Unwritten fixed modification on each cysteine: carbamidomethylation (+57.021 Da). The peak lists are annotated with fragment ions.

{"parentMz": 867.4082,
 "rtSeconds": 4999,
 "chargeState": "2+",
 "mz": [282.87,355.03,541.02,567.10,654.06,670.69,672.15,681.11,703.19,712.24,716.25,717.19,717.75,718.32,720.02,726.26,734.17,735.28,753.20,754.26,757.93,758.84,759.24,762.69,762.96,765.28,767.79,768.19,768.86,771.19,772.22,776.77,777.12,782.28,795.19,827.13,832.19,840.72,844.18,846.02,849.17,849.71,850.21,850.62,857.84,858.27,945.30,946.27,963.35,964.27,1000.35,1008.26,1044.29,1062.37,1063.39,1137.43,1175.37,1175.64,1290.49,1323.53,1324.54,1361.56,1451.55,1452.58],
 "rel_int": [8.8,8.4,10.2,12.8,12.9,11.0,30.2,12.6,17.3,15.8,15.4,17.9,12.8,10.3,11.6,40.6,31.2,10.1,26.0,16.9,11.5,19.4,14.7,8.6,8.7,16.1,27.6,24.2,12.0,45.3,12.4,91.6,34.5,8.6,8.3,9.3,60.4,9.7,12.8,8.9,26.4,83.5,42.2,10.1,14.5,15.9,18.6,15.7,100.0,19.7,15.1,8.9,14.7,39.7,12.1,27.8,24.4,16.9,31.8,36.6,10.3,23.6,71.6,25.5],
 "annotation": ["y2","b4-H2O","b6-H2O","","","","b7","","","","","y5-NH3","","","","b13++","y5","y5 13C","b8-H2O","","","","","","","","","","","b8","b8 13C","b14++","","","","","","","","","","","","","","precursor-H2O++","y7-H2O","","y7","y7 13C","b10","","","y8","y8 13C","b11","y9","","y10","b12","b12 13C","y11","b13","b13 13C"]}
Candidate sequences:
1. GESVADIVTQHWQTY (0.99)
Elemental formula: C77H112N20O26
Share of listed intensity explained: 54%
Bonds covered: 10 of 14
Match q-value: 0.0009
Neutral mass: 1732.802 Da
Cleavage: one end was not made by the enzyme
Residues the ladder does not order: G1-V4, T9-Q10

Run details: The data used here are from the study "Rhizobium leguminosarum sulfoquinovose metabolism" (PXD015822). Sampled organism(s): Rhizobium cf. leguminosarum. Sample conditions: material: whole cell lysate; treatment: sulfoquinovose. Peptides were generated by digestion with trypsin. Fragmentation was carried out by CID, with LTQ Orbitrap Elite as the instrument. Expect fragment mass errors of up to 0.5 m/z.